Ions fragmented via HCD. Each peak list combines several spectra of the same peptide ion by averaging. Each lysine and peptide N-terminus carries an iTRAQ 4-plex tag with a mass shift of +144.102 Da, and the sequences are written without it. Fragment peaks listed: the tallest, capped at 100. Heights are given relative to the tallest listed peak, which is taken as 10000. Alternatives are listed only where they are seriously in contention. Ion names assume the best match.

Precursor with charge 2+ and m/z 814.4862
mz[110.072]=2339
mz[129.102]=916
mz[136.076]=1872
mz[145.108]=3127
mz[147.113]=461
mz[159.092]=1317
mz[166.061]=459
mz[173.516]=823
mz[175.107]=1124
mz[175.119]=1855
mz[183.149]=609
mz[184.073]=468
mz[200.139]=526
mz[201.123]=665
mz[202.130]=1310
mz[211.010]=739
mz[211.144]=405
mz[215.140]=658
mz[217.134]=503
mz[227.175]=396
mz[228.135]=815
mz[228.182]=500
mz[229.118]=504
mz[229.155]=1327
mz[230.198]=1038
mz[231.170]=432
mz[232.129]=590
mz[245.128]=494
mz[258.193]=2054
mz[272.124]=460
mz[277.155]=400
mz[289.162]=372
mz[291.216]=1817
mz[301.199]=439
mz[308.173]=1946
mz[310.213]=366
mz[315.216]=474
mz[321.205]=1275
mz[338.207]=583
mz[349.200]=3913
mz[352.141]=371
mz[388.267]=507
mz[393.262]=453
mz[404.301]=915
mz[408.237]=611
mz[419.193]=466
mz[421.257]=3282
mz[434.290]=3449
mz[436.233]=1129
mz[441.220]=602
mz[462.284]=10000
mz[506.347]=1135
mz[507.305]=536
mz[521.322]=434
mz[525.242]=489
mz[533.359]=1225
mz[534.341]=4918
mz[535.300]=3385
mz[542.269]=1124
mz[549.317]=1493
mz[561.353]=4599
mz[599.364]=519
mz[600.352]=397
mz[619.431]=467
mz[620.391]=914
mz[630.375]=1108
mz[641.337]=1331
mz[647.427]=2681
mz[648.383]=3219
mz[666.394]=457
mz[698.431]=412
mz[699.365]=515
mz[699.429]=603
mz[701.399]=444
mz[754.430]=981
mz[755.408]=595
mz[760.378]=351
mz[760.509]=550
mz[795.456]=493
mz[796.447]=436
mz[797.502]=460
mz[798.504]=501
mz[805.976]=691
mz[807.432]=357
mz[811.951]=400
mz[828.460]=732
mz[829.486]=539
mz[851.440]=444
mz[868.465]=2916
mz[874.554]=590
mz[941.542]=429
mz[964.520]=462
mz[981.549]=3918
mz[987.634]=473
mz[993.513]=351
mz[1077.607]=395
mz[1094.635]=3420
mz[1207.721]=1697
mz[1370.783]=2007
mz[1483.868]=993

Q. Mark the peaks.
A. {"110.072": "imm(H)", "136.076": "imm(Y)", "145.108": "cleaved tag", "175.119": "y1", "230.198": "a1", "258.193": "b1", "393.262": "a2", "421.257": "b2", "441.220": "y3", "506.347": "a3", "525.242": "y4-NH3", "534.341": "b3", "542.269": "y4", "619.431": "a4", "641.337": "y5", "647.427": "b4", "754.430": "y6", "760.509": "b5", "805.976": "parent-NH3++", "851.440": "y7-NH3", "868.465": "y7", "874.554": "b6", "964.520": "y8-NH3", "981.549": "y8", "987.634": "b7", "1077.607": "y9-NH3", "1094.635": "y9", "1207.721": "y10", "1370.783": "y11"}

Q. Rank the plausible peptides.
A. LYLLLNIVTHER
Confidence: confident, 99%
Close rivals: none found

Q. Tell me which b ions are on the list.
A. b1, b2, b3, b4, b5, b6 and b7.

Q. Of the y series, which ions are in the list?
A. y1, y3, y4, y5, y6, y7, y8, y9, y10 and y11.

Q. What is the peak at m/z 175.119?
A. Peak m/z 175.119 -> y1: the last residue (R), charge 1+.